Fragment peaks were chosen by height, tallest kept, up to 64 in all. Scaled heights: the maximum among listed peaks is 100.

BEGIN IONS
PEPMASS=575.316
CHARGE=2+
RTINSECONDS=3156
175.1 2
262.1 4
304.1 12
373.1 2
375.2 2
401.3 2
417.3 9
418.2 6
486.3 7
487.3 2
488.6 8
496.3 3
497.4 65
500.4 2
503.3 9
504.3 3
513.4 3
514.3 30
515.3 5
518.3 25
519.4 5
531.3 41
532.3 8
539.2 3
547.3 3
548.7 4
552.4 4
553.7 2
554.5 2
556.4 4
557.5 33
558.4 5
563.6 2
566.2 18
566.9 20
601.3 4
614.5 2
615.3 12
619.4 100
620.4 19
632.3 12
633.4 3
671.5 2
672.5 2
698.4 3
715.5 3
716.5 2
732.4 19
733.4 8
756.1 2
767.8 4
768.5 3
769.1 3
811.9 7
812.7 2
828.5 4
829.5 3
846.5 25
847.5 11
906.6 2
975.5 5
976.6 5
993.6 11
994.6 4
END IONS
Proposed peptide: GVFNITTLER
ID confidence: 0.99
PTMs: none; Calculated monoisotopic mass: 1148.6190 Da; Share of listed intensity explained: 70%; Observed mass: 1148.617 Da
Marked peaks: y5 (619.4); y8^2 (497.4); b5 (531.3); b5-17 (514.3); y7 or b8 (846.5); y4 (518.3); y6 (732.4); y5 13C (620.4); p-18^2 (566.2); b6-17 (615.3); y2 or b3 (304.1); b6 (632.3); y8 (993.6); y3 (417.3); a5 (503.3); b5 13C (532.3); b4 (418.2); y4 13C (519.4); b5-17 13C (515.3); y8 13C (994.6); y5-18 (601.3); b5-18 (513.4); b6 13C (633.4); y1 (175.1)

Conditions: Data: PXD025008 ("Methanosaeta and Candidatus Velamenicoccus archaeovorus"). Sample conditions: run type: fraction series; organism: Methanosaeta and Candidatus Velamenicoccus archaeovorus (enrichment culture); material: cells; medium: methanogenic medium with limonene as carbon source; fraction: gel slice 01. The protease used was trypsin. The instrument in this experiment was LTQ Orbitrap Velos; ions were fragmented by CID. Fragment m/z values are accurate only to about 0.5.